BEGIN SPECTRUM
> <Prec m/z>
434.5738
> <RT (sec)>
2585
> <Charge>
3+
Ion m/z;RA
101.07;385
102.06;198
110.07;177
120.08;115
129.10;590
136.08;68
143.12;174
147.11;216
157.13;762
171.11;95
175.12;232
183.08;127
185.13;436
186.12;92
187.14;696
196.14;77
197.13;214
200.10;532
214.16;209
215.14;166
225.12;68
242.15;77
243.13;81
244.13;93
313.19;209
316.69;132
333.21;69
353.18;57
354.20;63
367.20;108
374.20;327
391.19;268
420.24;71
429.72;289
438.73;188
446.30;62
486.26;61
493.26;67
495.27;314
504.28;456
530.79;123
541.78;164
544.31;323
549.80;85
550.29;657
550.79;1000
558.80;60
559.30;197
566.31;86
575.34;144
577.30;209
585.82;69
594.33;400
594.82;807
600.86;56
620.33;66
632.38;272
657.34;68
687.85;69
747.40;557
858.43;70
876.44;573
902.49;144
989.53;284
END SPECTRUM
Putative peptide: LAQIEN(+0.98)KLSER, probability 99%
Explained intensity: 66%
Measured neutral mass: 1300.700 Da
Residues the ladder does not order: S9-E10
Explained peaks:
175.12 → y1
391.19 → y3
504.28 → y4
632.38 → y5
316.69 → y5 2+
747.40 → y6
374.20 → y6 2+
876.44 → y7
438.73 → y7 2+
989.53 → y8
495.27 → y8 2+
559.30 → y9 2+
594.82 → y10 2+
185.13 → b2
313.19 → b3
486.26 → y4-H2O
244.13 → y4-NH3 2+
858.43 → y7-H2O
429.72 → y7-H2O 2+
550.29 → y9-H2O 2+
550.79 → y9-NH3 2+
585.82 → y10-H2O 2+
157.13 → a2
200.10 → int(AQ)
214.16 → int(QI-CO)
215.14 → int(IE-CO)
225.12 → int(IE-H2O)
242.15 → int(QI)
243.13 → int(IE)
101.07 → imm(Q)
102.06 → imm(E)

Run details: The sample: material: tempeh; extract: SDS lysate, S-Trap tryptic peptides. The peptides result from digestion with trypsin. Peptides were fragmented with HCD and the spectra were recorded on Orbitrap Exploris 480.